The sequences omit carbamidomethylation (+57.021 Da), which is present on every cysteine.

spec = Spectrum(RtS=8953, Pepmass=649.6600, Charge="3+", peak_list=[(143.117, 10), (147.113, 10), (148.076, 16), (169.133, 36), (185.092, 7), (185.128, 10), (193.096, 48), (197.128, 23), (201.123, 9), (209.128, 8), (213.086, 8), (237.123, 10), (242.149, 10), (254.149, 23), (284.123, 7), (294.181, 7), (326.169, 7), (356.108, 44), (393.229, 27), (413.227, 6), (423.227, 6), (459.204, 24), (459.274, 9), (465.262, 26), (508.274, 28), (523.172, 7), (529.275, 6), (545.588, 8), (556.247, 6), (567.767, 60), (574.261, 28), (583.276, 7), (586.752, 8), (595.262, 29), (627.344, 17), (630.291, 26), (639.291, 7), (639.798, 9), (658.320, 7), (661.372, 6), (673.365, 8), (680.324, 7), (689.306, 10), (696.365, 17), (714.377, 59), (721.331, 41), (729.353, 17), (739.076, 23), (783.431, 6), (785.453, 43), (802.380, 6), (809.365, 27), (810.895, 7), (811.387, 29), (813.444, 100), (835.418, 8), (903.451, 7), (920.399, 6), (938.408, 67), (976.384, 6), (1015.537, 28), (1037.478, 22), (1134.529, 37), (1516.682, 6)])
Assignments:
m/z 147.113: y1
m/z 294.181: y2
m/z 423.227: y3
m/z 680.324: y5
m/z 809.365: y6
m/z 938.408: y7
m/z 1037.478: y8
m/z 1134.529: y9
m/z 567.767: y9²⁺
m/z 627.344: b5
m/z 714.377: b6
m/z 813.444: b7
m/z 920.399: y7-H2O
m/z 696.365: b6-H2O
m/z 785.453: a7
m/z 326.169: internal PVE
First choice: LERLDSVPVEEQEEFK - firm
Molecular formula: C85H135N21O31
Error: -2.6 ppm
Bonds covered: 10 of 15
Organism: Homo sapiens
Residues the ladder does not order: L1-D5, Q12-E13

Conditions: Species: Homo sapiens. The sample: strain: U2OS; material: whole cell lysate; method: SILAC (light vs heavy arginine), Q Exactive Top10 DDA. Protease: trypsin. Fragmentation was carried out by HCD.